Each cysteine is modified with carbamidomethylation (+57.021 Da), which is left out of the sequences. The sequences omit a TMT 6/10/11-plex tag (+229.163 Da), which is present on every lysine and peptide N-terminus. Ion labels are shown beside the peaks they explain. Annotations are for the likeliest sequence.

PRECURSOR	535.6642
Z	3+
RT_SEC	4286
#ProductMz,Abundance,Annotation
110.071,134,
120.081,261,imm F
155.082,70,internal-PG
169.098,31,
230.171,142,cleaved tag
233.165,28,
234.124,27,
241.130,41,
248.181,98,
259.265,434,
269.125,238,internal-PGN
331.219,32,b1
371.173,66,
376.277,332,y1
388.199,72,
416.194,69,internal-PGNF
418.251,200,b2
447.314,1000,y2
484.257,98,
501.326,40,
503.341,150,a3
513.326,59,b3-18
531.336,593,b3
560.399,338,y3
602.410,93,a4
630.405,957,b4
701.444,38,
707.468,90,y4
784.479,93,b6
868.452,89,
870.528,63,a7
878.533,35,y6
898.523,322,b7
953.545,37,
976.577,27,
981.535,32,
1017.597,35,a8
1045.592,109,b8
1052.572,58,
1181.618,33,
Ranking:
1. TSIVPGNFIAK (prob. 0.99)
Modifications: only the fixed ones | Chemical formula: C69[13C]8H127N15[15N]2O19 | Calculated monoisotopic mass: 1603.9703 Da | Precursor mass error: +0.3 ppm | Backbone bonds with an ion: 10 of 10 | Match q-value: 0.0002 | From protein: Uncharacterized lipoprotein YerH (yerH, O34629) | Location: 250-260 | Protein's organism: Bacillus subtilis | Order taken from the database: none

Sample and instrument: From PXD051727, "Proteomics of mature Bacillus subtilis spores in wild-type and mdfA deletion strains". Sample species: Bacillus subtilis PY79. Recorded for this sample: strain: PY79; material: mature spores; extract: high pH reversed-phase peptide fraction; fraction: 7. The protease here was trypsin. MS instrument: Orbitrap Fusion.